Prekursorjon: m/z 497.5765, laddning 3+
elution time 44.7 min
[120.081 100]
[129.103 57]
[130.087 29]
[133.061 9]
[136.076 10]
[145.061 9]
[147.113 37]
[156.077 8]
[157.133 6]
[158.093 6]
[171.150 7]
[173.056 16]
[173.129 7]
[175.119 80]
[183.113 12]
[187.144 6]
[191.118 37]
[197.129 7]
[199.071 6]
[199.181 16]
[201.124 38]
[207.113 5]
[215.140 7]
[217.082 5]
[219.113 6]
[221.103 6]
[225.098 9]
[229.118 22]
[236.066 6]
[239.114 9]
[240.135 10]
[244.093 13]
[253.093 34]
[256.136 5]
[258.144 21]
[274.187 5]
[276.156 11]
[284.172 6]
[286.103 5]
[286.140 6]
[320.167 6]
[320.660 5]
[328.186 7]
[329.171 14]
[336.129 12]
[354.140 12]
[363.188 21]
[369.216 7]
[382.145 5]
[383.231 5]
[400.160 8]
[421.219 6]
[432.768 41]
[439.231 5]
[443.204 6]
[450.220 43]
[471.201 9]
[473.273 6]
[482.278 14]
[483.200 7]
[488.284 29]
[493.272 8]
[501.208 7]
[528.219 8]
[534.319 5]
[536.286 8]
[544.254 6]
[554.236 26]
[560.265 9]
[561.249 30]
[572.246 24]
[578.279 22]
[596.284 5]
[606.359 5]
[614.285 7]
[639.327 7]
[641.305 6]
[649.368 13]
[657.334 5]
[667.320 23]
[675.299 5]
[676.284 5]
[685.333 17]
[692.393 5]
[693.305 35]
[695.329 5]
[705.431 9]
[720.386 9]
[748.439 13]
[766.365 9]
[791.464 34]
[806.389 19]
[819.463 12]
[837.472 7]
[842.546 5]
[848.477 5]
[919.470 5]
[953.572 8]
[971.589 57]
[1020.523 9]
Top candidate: AFDHTILDQSSEK
Confidence in the match: firm
Also possible: none close
Mods: none | Calculated mass: 1489.7049 Da | Matched intensity: 45% | Bonds covered: 10 of 12 | Neutral mass: 1489.708 Da | Residues whose order the peaks leave open: A1-F2, D3-H4
Marked peaks:
120.08,immonium F
129.10,y1-H2O
130.09,y1-NH3
147.11,y1
191.12,a2
219.11,b2
258.14,y2-H2O
276.16,y2
336.13,internal DHT-H2O
354.14,internal DHT
363.19,y3
400.16,internal FDH
443.20,a4
450.22,y4
471.20,b4
501.21,internal FDHT
544.25,a5
554.24,b5-H2O
560.27,y5-H2O
561.25,y5-NH3
572.25,b5
578.28,y5
657.33,a6
667.32,b6-H2O
675.30,y6-H2O
676.28,y6-NH3
685.33,b6
693.31,y6
806.39,y7
919.47,y8
1020.52,y9

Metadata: Conditions of this sample: organism: Clostridium kluyveri-dominated enrichment culture; material: cell pellet; medium: mineral medium. The proteins were cleaved with trypsin. Run on Q Exactive, fragmented with HCD.